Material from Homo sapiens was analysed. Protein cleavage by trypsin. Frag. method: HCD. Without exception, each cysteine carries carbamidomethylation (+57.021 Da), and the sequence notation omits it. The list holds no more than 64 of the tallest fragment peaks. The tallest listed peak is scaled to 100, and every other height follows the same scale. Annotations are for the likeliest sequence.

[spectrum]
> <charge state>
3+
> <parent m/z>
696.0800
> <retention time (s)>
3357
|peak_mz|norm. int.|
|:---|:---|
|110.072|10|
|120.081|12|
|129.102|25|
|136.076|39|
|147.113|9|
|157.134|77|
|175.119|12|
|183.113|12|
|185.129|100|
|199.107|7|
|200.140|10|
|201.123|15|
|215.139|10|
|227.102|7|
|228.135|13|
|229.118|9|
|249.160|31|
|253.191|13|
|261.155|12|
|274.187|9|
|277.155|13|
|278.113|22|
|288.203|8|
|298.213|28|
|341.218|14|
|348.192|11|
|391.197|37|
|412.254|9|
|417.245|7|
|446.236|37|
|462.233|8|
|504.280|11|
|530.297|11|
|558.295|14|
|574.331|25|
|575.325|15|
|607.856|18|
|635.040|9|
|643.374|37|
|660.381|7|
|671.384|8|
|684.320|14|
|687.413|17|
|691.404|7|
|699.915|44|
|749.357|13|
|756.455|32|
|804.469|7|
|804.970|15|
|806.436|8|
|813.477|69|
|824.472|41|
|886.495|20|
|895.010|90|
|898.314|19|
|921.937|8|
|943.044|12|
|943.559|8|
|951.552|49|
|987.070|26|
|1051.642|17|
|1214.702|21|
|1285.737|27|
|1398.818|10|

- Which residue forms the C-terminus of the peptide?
  That is lysine (K).

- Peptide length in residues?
  The peptide has 18 residues.

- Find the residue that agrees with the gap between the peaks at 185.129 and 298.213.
  The gap is 113.084, which matches leucine or isoleucine (L/I), residue mass 113.084.

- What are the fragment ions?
  m/z 185.13: b2
m/z 895.01: y15 2+
m/z 157.13: a2
m/z 813.48: y14 2+
m/z 951.55: y16 2+
m/z 699.92: y12 2+
m/z 824.47: y7
m/z 136.08: immonium Y
m/z 643.37: y11 2+
m/z 446.24: y4
m/z 391.20: LYN internal
m/z 756.46: y13 2+
m/z 249.16: LY-CO internal
m/z 298.21: b3
m/z 1285.74: y11
m/z 987.07: y17 2+
m/z 129.10: y1-H2O
m/z 574.33: y5
m/z 278.11: YN internal
m/z 1214.70: y10
m/z 886.50: y15-NH3 2+
m/z 607.86: y10 2+
m/z 1051.64: y9
m/z 687.41: y6
m/z 804.97: y14-NH3 2+
m/z 341.22: NLL internal
m/z 558.30: b5-NH3
m/z 228.14: NL internal
m/z 277.16: LY internal
m/z 943.04: y16-NH3 2+
m/z 261.16: y2
m/z 348.19: ALY internal
m/z 504.28: LYNL internal
m/z 110.07: immonium H
m/z 1398.82: y12
m/z 200.14: NL-CO internal
m/z 412.25: NLLA internal
m/z 147.11: y1
m/z 462.23: ALYN internal
m/z 691.40: b12-H2O 2+

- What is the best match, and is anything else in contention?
  LALYNLLAYVKHLKGQNK 99%

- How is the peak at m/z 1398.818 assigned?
  That's y12 at m/z 1398.818, in other words the last 12 residues (LAYVKHLKGQNK), charge 1+.

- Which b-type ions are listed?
  b2 and b3.

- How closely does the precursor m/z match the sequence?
  The calculated value is m/z 696.0772, and the resulting error is +4.0 ppm.